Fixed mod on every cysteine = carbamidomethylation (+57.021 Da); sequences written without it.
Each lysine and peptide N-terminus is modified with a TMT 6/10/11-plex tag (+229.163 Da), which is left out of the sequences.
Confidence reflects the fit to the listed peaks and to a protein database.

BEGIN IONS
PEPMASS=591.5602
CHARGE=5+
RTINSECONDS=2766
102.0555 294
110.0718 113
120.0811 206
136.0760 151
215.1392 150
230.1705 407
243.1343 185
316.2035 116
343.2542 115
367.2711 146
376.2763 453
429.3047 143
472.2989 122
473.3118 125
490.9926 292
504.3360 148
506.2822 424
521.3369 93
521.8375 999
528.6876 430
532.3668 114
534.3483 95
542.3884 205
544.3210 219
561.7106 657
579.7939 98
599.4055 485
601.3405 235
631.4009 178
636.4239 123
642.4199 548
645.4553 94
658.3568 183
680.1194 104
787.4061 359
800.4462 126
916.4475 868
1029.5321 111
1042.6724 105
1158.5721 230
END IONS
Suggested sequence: EIEGEEIEIVLAKPPDKK (very strong, 99%)
Modifications: only the fixed ones | Molecular formula: C123[13C]16H233N25[15N]4O39 | Calculated monoisotopic mass: 2952.7559 Da | Precursor mass error: +3.0 ppm | Matched intensity: 76% | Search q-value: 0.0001 | Measured neutral mass: 2952.765 Da | Order taken from the database: E1-I2, A12-K13, P15-D16
Peak annotations:
immonium E	102.0555
int IE-CO	215.1392
whole tag	230.1705
int IE	243.1343
y2++	367.2711
y1	376.2763
int AK	429.3047
b2	472.2989
y4++	473.3118
y7+++	490.9926
y5++	521.8375
y8+++	528.6876
int LAK	542.3884
y9+++	561.7106
y10+++	599.4055
b3	601.3405
y11+++	642.4199
b4	658.3568
y12+++	680.1194
b5	787.4061
b6	916.4475
b7	1029.5321
y5	1042.6724
b8	1158.5721

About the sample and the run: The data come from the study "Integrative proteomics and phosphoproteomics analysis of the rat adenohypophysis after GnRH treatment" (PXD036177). The sample was obtained from Rattus norvegicus. Sample details: material: adenohypophysis; multiplexed conditions: negative control and GnRH (gonadorelin) treated. The digest was prepared with trypsin. Fragment spectra were generated by HCD and measured on Q Exactive HF.